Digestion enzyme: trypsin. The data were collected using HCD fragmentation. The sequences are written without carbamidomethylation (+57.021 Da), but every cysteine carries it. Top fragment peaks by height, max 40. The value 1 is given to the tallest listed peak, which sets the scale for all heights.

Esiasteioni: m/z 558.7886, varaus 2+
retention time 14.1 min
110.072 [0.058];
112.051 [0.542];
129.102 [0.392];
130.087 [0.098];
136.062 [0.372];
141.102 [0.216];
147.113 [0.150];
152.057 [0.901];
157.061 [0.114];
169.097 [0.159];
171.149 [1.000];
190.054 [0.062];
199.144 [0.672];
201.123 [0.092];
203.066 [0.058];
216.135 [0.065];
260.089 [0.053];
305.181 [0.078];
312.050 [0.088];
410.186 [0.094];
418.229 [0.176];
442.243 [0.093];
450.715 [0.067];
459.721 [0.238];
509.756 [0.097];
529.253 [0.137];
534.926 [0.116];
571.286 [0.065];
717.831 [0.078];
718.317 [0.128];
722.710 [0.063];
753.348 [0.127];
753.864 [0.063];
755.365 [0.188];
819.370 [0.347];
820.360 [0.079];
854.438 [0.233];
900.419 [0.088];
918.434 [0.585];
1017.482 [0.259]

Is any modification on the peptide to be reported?
Yes, it carries oxidation on M5.

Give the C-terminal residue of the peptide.
K = lysine.

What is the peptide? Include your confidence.
VVVTM[Oxidation]EHSAK (high)

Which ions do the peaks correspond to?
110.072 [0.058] immonium H;
112.051 [0.542] unknown;
129.102 [0.392] y1-H2O;
130.087 [0.098] y1-NH3;
136.062 [0.372] unknown;
141.102 [0.216] unknown;
147.113 [0.150] y1;
152.057 [0.901] unknown;
157.061 [0.114] unknown;
169.097 [0.159] unknown;
171.149 [1.000] a2;
190.054 [0.062] unknown;
199.144 [0.672] b2;
201.123 [0.092] y2-NH3;
203.066 [0.058] unknown;
216.135 [0.065] unknown;
260.089 [0.053] unknown;
305.181 [0.078] y3;
312.050 [0.088] unknown;
410.186 [0.094] y7++;
418.229 [0.176] unknown;
442.243 [0.093] y4;
450.715 [0.067] y8-H2O++;
459.721 [0.238] y8++;
509.756 [0.097] unknown;
529.253 [0.137] unknown;
534.926 [0.116] unknown;
571.286 [0.065] y5;
717.831 [0.078] unknown;
718.317 [0.128] y6;
722.710 [0.063] unknown;
753.348 [0.127] unknown;
753.864 [0.063] unknown;
755.365 [0.188] y7-CH4SO;
819.370 [0.347] y7;
820.360 [0.079] unknown;
854.438 [0.233] y8-CH4SO;
900.419 [0.088] y8-H2O;
918.434 [0.585] y8;
1017.482 [0.259] unknown

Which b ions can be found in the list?
b2.